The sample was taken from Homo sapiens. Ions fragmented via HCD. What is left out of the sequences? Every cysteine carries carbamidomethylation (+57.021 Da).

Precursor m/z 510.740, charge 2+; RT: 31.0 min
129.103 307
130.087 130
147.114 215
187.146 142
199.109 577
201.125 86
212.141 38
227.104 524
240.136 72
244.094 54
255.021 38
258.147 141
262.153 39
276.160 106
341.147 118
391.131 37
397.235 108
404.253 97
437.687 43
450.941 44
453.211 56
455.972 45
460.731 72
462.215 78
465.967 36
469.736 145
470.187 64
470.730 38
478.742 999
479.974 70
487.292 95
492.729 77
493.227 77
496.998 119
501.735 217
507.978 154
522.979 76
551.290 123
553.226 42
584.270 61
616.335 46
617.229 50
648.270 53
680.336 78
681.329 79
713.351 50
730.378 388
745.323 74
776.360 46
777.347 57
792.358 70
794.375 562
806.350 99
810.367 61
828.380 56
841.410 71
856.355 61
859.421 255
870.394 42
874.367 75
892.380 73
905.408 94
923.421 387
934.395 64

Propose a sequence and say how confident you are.
PENEM[Oxidation]KEK
Conf.: near certain

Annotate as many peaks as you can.
precursor-CH4SO++ (478.742) | a2 (199.109) | y6 (794.375) | b2 (227.104) | y6-CH4SO (730.378) | y7 (923.421) | y1-H2O (129.103) | y7-CH4SO (859.421) | precursor-H2O++ (501.735) | y1 (147.114) | y2-H2O (258.147) | y1-NH3 (130.087) | y4 (551.290) | b3 (341.147) | y2 (276.160) | y3 (404.253) | y4-CH4SO (487.292) | y7-H2O (905.408) | b6-CH4SO (681.329) | y7++ (462.215) | y5 (680.336) | b7 (874.367) | b6 (745.323) | b4 (470.187) | b7-CH4SO (810.367) | b7-H2O (856.355) | y6-NH3 (777.347) | y7-H2O++ (453.211) | EN internal (244.094) | b5 (617.229) | y5-CH4SO (616.335) | y6-H2O (776.360) | b7++ (437.687) | b5-CH4SO (553.226) | NEM[Oxidation] internal (391.131)

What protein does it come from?
Tumor necrosis factor alpha-induced protein 3 (TNFAIP3, P21580), residues 294 to 301.

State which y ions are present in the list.
y1, y2, y3, y4, y5, y6 and y7.